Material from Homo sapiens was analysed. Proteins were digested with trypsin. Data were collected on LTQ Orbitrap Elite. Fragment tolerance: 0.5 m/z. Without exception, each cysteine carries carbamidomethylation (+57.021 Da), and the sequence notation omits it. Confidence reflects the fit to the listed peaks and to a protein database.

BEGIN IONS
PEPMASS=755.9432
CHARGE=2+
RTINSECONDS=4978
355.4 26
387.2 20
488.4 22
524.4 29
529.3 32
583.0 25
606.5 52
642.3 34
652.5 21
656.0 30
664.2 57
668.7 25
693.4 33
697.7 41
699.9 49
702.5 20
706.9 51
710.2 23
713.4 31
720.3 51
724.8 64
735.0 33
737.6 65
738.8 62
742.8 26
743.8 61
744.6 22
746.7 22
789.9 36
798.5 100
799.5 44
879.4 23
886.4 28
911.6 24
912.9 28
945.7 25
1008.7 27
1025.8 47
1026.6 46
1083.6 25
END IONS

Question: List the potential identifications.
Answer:
- IADSVNLPLDVVKK (prob. 0.99)

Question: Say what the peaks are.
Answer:
mz,ion
387.2,b4
606.5,y11^2
664.2,y12^2
713.4,b7
798.5,y7
799.5,y7 iso1
911.6,y8
1008.7,y9-NH3
1025.8,y9

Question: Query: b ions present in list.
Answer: b4 and b7.

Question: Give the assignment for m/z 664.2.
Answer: m/z 664.2 is assigned as y12^2, that is, the last 12 residues (DSVNLPLDVVKK), charge 2+.

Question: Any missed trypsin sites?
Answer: Yes; the enzyme missed 1, after K13.

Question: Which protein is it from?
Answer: Zinc finger E-box-binding homeobox 1 (ZEB1, P37275), residues 614 to 627.